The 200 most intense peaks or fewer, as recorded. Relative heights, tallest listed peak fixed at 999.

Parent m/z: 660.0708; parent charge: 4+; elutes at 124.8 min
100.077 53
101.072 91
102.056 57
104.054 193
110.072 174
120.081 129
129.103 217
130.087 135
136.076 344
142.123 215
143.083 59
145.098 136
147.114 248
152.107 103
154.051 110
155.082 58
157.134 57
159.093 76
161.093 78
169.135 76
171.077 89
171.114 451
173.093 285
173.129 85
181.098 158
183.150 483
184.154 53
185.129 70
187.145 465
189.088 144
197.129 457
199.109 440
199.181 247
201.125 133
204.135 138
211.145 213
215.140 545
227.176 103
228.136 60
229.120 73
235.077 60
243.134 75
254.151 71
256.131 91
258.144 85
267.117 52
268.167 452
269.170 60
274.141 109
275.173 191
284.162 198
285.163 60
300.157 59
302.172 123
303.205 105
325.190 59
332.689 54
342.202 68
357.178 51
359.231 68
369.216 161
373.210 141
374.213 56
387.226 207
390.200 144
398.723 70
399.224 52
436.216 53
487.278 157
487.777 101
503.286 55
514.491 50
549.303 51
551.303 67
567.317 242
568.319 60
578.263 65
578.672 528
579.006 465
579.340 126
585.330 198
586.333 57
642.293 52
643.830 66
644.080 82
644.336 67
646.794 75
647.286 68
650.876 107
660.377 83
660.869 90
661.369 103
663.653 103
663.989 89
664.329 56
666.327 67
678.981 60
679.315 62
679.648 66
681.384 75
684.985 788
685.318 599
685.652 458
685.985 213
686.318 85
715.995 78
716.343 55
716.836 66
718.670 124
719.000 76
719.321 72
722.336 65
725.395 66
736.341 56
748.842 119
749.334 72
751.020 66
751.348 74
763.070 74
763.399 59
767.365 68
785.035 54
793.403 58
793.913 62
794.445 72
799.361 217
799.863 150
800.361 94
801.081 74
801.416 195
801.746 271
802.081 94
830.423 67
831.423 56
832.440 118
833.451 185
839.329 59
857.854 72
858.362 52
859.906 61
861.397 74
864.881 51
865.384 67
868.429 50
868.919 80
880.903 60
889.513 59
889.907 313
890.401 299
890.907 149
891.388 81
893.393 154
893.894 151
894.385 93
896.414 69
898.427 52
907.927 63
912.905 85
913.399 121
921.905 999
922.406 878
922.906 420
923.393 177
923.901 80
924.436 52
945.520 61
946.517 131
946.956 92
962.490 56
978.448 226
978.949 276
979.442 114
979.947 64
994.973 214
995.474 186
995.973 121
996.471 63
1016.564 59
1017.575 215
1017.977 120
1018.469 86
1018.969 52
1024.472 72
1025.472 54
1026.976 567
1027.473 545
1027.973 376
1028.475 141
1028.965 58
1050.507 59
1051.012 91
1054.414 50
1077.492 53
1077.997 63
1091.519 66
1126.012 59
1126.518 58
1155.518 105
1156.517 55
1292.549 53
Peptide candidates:
#1 LTATPTPLGGMTGFHMQTEDRTM[Oxidation]K	99%
Elemental formula: C111H181N31O37S3
Cleavages seen: 17 of 23
Protein match: Splicing factor 3B subunit 1 (SF3B1, O75533)
Protein positions: 431-454
Protein's organism: Homo sapiens
Neutral mass: 2636.254 Da
Order not fixed by the main ion series: L1-T2, A3-T4, G13-F14, T18-E19, R21-M23
Peak identities: 921.905 y16^2; 922.406 y16^2 13C; 684.985 y18^3; 685.318 y18^3 13C; 1026.976 y18^2; 215.140 b2; 1027.473 y18^2 13C; 183.150 internal-PL-28; 187.145 a2; 685.652 y18^3 13C2; 197.129 b2-18; 268.167 b3-18; 171.114 internal-LG; 199.109 internal-TP; 922.906 y16^2 13C2; 1027.973 y18^2 13C2; 889.907 y16-64^2; 890.401 y16-64^2 13C; 173.093 internal-TA; 978.949 y17^2 13C; 147.114 y1; 567.317 b6-18; 978.448 y17^2; 799.361 y13^2; 129.103 y1-18; 994.973 y18-64^2; 211.145 internal-PL; 685.985 y18^3 13C3; 387.226 b4; 585.330 b6; 104.054 M immonium; 995.474 y18-64^2 13C; 110.072 H immonium; 369.216 b4-18; 181.098 internal-TP-18; 893.393 y15^2; 893.894 y15^2 13C; 799.863 y13^2 13C; 890.907 y16-64^2 13C2; 1028.475 y18^2 13C3; 145.098 internal-TA-28; 130.087 y1-17; 120.081 F immonium; 718.670 y19^3; 913.399 y16-17^2; 995.973 y18-64^2 13C2; 1017.977 y18-18^2; 748.842 y12^2; 979.442 y17^2 13C2; 274.141 internal-TAT; 1155.518 y9; 800.361 y13^2 13C2; 256.131 internal-TAT-18; 101.072 Q immonium; 912.905 y16-18^2; 719.000 y19^3 13C; 646.794 y10^2; 861.397 y15-64^2; 751.348 y20^3 13C; 1024.472 y8; 896.414 y7; 359.231 a4; 767.365 y13-64^2; 666.327 y5; 551.303 y4; 865.384 y14^2 13C; 716.836 y12-64^2; 751.020 y20^3; 1091.519 y9-64; 578.263 y9^2; 979.947 y17^2 13C3; 996.471 y18-64^2 13C3; 1077.997 y19^2 13C; 269.170 b3-18 13C; 228.136 internal-LGG; 568.319 b6-18 13C; 325.190 internal-PLGG; 300.157 internal-TPT; 155.082 internal-TA-18; 586.333 b6 13C; 102.056 E immonium; 1156.517 y9 13C; 1025.472 y8 13C; 184.154 internal-PL-28 13C; 1077.492 y19^2; 864.881 y14^2

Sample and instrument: Sample origin: Homo sapiens. Recorded for this sample: method: Q Exactive, LC-MS/MS. Proteins were digested with trypsin. Dissociation method: HCD.